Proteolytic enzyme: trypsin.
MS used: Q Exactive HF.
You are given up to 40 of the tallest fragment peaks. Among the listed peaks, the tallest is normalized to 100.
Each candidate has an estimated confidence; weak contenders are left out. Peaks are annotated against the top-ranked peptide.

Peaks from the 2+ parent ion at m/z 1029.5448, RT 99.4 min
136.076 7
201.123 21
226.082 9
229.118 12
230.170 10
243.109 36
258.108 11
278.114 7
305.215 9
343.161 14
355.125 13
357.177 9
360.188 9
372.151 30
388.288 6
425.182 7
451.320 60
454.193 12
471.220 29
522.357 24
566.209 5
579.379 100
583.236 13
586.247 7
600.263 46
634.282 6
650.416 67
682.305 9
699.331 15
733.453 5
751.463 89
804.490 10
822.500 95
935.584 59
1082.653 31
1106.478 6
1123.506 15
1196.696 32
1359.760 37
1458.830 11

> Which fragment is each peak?
| m/z | ion |
|---|---|
| 451.32 | y1 |
| 522.36 | y2 |
| 579.38 | y3 |
| 650.42 | y4 |
| 751.46 | y5 |
| 822.50 | y6 |
| 935.58 | y7 |
| 1082.65 | y8 |
| 1196.70 | y9 |
| 1359.76 | y10 |
| 1458.83 | y11 |
| 229.12 | b2 |
| 343.16 | b3 |
| 471.22 | b4 |
| 600.26 | b5 |
| 699.33 | b6 |
| 1123.51 | b9 |
| 733.45 | y5-H2O |
| 804.49 | y6-H2O |
| 454.19 | b4-NH3 |
| 583.24 | b5-NH3 |
| 682.31 | b6-NH3 |
| 1106.48 | b9-NH3 |
| 201.12 | a2 |
| 243.11 | internal-NQ |
| 258.11 | internal-QE |
| 278.11 | internal-YN |
| 357.18 | internal-QEV |
| 372.15 | internal-NQE |
| 425.18 | internal-YNF |
| 136.08 | Imm-Y |
| 305.22 | whole tag |

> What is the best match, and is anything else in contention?
  DINQEVYNFLATAGAK[TMTpro], 0.99

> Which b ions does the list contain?
b2, b3, b4, b5, b6 and b9.

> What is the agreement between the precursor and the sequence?
The m/z should be 1029.5450 in theory, so the error is -0.2 ppm.

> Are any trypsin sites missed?
There are none.

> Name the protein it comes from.
Aconitate hydratase, mitochondrial (Aco2, Q9ER34), residues 145 to 160.